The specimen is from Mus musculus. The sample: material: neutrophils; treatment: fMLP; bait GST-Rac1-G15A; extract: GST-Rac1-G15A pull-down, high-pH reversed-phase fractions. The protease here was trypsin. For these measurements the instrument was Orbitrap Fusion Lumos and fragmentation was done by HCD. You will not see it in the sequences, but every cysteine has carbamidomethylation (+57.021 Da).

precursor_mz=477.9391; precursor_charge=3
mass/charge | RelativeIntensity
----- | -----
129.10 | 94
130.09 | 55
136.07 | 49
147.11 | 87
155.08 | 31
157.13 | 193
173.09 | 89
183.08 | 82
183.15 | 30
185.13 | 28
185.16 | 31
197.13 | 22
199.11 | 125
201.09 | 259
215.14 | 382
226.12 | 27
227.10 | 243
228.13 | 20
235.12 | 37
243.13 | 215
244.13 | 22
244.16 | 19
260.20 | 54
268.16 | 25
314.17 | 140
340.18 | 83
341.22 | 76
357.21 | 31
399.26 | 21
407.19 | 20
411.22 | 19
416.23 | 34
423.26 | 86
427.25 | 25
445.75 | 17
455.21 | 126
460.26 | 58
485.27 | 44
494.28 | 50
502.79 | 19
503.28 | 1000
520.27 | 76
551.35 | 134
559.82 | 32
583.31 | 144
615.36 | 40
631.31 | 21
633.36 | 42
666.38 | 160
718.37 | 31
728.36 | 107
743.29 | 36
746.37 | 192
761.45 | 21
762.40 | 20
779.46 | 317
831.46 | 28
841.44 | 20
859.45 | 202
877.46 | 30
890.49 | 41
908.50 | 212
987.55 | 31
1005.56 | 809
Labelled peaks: 147.11 is y1 +K, 260.20 is y2 +L, 423.26 is y3 +Y, 551.35 is y4 +K, 666.38 is y5 +D, 779.46 is y6 +I, 908.50 is y7 +Q(deam), 1005.56 is y8 +P, 503.28 is y8++, 559.82 is y9++ +I, 243.13 is b2 +IE, 314.17 is b3 +A, 427.25 is b4 +I, 129.10 is y1-H2O, 130.09 is y1-NH3, 761.45 is y6-H2O, 890.49 is y7-H2O, 445.75 is y7-H2O++, 987.55 is y8-H2O, 494.28 is y8-H2O++, 215.14 is a2, 399.26 is a4, 157.13 is int AI-CO, 173.09 is int EA-CO, 183.08 is int EA-H2O, 185.13 is int AI, 199.11 is int PQ(deam)-CO, 201.09 is int EA, 227.10 is int PQ(deam), 244.13 is int DK, 340.18 is int IPQ(deam), 357.21 is int IDK, 407.19 is int DKY, 411.22 is int EAIP, 455.21 is int PQ(deam)ID, 520.27 is int IDKY, 583.31 is int PQ(deam)IDK, 746.37 is int PQ(deam)IDKY, 136.07 is imm Y
Best candidate: IEAIPQ(deam)IDKYLK
P(correct): 0.99
Also possible: none
Formula: C67H110N14O20; Theoretical neutral mass: 1430.8021 Da; Intensity explained: 85%; Backbone bonds with an ion: 10 of 11; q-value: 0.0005; From protein: Glutathione S-transferase class-mu 26 kDa isozyme (P08515); Residues: 183-194; Protein's organism: Schistosoma japonicum; Stretches of unproven order: I1-E2